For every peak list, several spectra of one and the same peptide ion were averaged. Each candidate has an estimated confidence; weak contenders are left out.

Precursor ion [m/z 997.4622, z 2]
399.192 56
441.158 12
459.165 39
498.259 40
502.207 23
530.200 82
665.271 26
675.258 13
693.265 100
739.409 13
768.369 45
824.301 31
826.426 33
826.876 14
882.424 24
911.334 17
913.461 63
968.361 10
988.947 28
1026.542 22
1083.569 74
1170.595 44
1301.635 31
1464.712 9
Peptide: DDLDAYMSGLSSQLVHDK
Match probability: 99%
Mods: none | Formula: C84H132N22O32S | Monoisotopic mass: 1992.9099 Da | Share of listed intensity explained: 98%
Assignments:
| m/z | ion |
|---|---|
| 399.19 | y3 |
| 498.26 | y4 |
| 739.41 | y6 |
| 826.43 | y7 |
| 913.46 | y8 |
| 1026.54 | y9 |
| 1083.57 | y10 |
| 1170.60 | y11 |
| 1301.64 | y12 |
| 1464.71 | y13 |
| 768.37 | y14(2+) |
| 882.42 | y16(2+) |
| 459.17 | b4 |
| 530.20 | b5 |
| 693.27 | b6 |
| 824.30 | b7 |
| 911.33 | b8 |
| 968.36 | b9 |
| 441.16 | b4-H2O |
| 675.26 | b6-H2O |
| 502.21 | a5 |
| 665.27 | a6 |
| 988.95 | precursor-NH3(2+) |

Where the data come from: The sample was prepared from Zea mays. Spectra were acquired by CID fragmentation.